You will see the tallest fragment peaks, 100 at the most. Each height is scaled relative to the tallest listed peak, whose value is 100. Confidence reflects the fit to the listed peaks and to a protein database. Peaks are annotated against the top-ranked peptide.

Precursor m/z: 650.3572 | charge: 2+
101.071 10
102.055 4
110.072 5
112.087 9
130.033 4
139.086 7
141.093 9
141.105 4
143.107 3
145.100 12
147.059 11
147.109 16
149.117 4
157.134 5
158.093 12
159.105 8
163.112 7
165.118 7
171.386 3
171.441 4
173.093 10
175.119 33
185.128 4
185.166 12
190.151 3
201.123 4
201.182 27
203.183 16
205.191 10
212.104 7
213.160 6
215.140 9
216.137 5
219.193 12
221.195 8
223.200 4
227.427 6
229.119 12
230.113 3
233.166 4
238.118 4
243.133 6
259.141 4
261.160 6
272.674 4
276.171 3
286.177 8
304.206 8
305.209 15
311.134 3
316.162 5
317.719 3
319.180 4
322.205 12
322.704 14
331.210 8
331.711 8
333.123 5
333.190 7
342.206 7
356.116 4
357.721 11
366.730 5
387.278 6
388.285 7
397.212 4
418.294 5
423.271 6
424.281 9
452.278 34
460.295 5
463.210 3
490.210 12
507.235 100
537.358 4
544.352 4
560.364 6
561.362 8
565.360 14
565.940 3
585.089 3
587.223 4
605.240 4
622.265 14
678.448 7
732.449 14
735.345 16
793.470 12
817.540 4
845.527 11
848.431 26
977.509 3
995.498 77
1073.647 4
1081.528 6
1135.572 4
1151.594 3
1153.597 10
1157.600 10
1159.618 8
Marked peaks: y1 (175.12); y2 (276.17); y3 (333.19); y4 (507.24); y5 (622.27); y6 (735.35); y7 (848.43); b1 (452.28); b2 (565.36); b3 (678.45); b4 (793.47); y1-NH3 (158.09); y2-NH3 (259.14); y3-NH3 (316.16); y4-NH3 (490.21); y5-NH3 (605.24); a1 (424.28); internal-C[+71.0371]GT (333.12); imm. R-NH3 (112.09)
Call: [+304.2054]-FLLDC[+71.0371]GTR
Reliability: 90%
Other contenders: -
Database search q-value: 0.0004 | Source protein: Myosin light chain kinase, smooth muscle (MYLK, A0A452ET89) | Location: 43-50 | Taxon: Capra hircus

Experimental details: organism=Capra hircus. Recorded for this sample: strain: Anhui white goat; material: ovary; itraq mix: prepubertal and pubertal ovaries. Protein digestion was performed with trypsin. These spectra were measured on Q Exactive HF.